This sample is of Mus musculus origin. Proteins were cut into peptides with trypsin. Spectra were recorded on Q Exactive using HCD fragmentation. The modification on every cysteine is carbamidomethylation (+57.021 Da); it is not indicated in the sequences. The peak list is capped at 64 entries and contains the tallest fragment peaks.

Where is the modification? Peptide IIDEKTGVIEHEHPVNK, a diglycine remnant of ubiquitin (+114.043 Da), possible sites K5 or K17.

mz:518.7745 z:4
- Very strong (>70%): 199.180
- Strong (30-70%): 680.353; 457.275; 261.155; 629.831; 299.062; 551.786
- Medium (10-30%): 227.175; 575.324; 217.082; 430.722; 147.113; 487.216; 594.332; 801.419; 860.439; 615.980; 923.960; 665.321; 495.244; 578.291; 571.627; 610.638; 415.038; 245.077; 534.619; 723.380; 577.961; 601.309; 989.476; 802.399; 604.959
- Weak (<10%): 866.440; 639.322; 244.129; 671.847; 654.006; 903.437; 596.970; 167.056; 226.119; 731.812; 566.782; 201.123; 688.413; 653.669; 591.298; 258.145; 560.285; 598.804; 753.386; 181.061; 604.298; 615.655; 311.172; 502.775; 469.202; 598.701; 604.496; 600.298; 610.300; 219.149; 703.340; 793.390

What is seen for y4 at 457.275, y11 2+ at 629.831 and y12 2+ at 680.353 fits K5 and does not fit K17. The modified residue is K5: IIDEK(gg)TGVIEHEHPVNK.

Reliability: 0.99
Assignments:
y1	147.113
a2	199.180
internal DE-CO	217.082
b2	227.175
y2-NH3	244.129
internal DE	245.077
internal TGV	258.145
y2	261.155
internal PVN	311.172
y7 2+	430.722
y4	457.275
internal DEK(gg)-H2O	469.202
internal DEK(gg)	487.216
y8 2+	495.244
y13 3+	534.619
y9 2+	551.786
b14 3+	571.627
y5	594.332
internal IDEK(gg)	600.298
y15 3+	615.980
y11 2+	629.831
y16 3+	653.669
y16 3+ M+1	654.006
y12-NH3 2+	671.847
y12 2+	680.353
y6	723.380
y13 2+	801.419
y7	860.439
y8	989.476